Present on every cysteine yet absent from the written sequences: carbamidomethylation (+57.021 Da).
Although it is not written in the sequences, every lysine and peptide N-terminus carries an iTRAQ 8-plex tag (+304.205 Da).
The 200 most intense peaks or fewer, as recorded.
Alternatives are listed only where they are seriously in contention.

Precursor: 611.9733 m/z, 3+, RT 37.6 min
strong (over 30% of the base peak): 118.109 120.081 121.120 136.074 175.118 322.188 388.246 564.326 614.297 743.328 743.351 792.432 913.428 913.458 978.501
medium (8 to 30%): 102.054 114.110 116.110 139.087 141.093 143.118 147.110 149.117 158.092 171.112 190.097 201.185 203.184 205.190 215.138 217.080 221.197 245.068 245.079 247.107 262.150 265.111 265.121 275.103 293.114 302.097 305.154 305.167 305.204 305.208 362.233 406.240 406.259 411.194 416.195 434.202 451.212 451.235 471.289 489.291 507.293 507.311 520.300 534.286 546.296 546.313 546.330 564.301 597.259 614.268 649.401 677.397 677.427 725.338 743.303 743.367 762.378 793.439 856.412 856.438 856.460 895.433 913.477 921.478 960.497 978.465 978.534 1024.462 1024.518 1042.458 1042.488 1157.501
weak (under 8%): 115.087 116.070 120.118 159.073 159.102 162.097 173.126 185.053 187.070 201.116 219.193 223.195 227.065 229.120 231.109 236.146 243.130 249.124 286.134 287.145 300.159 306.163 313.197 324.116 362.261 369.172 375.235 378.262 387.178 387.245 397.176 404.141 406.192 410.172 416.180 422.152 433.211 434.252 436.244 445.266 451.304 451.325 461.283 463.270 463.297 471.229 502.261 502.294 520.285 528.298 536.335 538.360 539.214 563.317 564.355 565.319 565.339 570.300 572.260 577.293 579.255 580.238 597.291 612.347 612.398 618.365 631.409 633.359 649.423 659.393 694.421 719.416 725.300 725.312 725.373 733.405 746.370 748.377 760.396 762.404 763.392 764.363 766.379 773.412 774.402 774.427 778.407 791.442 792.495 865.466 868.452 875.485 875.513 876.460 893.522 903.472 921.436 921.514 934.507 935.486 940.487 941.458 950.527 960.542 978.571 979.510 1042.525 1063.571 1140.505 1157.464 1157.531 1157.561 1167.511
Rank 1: TTGLDEGIEYEFR - 0.50; else TTGLDEGLEYEFR - 0.50
Ion assignments under the best match:
792.432,b5
322.188,y2
614.297,y4
564.326,b3
121.120,reporter ion
118.109,reporter ion
743.328,y5
175.118,y1
913.428,y7
978.501,b7
136.074,imm. Y
143.118,GL-CO internal
158.092,y1-NH3
451.235,y3
725.338,y5-H2O
171.112,GL internal
406.259,b1
293.114,EY internal
546.313,b3-H2O
856.412,y6
489.291,b2-H2O
1157.501,y9
305.167,y2-NH3
302.097,DEG internal
1042.488,y8
677.427,b4
507.311,b2
1024.462,y8-H2O
116.110,reporter ion
793.439,b5 13C
102.054,imm. E
114.110,reporter ion
921.478,b6
434.202,y3-NH3
275.103,EY-H2O internal
597.259,y4-NH3
960.497,b7-H2O
895.433,y7-H2O
404.141,EYE-H2O internal
774.427,b5-H2O
659.393,b4-H2O
187.070,EG internal
378.262,a1
422.152,EYE internal
979.510,b7 13C
120.118,reporter ion
406.192,IEY internal
433.211,y3-H2O
536.335,a3
903.472,b6-H2O
579.255,y9++

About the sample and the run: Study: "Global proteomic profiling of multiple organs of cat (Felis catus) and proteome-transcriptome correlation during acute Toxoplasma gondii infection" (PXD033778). Source organism: Felis catus. Conditions of this sample: time: 7 days post-infection. The enzyme used for digestion was trypsin. Spectrometer: TripleTOF 5600.